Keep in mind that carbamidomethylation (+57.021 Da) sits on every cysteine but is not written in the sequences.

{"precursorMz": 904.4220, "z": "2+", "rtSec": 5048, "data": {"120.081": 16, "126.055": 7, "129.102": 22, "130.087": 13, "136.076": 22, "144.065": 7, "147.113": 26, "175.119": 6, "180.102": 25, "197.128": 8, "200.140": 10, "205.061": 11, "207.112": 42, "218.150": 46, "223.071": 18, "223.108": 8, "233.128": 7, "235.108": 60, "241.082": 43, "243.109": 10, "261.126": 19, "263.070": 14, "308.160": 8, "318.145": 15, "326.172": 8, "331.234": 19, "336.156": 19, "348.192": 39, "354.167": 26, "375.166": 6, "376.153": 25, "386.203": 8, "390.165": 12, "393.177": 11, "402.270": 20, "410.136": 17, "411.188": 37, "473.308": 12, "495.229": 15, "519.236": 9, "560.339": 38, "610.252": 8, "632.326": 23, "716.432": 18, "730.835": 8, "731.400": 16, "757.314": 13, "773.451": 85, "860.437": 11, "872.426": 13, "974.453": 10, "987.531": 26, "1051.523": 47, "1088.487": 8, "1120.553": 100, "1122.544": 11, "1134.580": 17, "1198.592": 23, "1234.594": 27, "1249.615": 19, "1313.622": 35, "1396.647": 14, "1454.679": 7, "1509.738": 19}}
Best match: SFLM[Oxidation]DFMM[Oxidation]GGVSAAIAK
P(correct): 60%
Lower-ranked matches: SFLM[Oxidation]DFM[Oxidation]MGGVSAAIAK (confidence 40%)
Localization is not certain.
From protein: ADP/ATP translocase (Ant2, O62526); Precursor neutral mass: 1806.829 Da
Annotated peaks for the leading candidate:
- 147.113: y1
- 218.150: y2
- 331.234: y3
- 402.270: y4
- 473.308: y5
- 560.339: y6
- 716.432: y8
- 773.451: y9
- 1051.523: y11
- 1198.592: y12
- 1313.622: y13
- 730.835: y14++
- 235.108: b2
- 348.192: b3
- 495.229: b4
- 610.252: b5
- 757.314: b6
- 129.102: y1-H2O
- 130.087: y1-NH3
- 200.140: y2-H2O
- 987.531: y11-CH4SO
- 1509.738: y15-CH4SO
- 207.112: a2
- 872.426: precursor-CH4SO++
- 261.126: internal LM[Oxidation]
- 263.070: internal M[Oxidation]D
- 376.153: internal LM[Oxidation]D
- 410.136: internal M[Oxidation]DF
- 120.081: Imm-F

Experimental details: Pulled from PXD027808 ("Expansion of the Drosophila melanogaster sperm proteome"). The sample originates from Drosophila melanogaster. Conditions of this sample: strain: w1118; material: sperm from seminal vesicles; time: 7 days old; medium: cornmeal medium. Digested with trypsin. The instrument used was Q Exactive.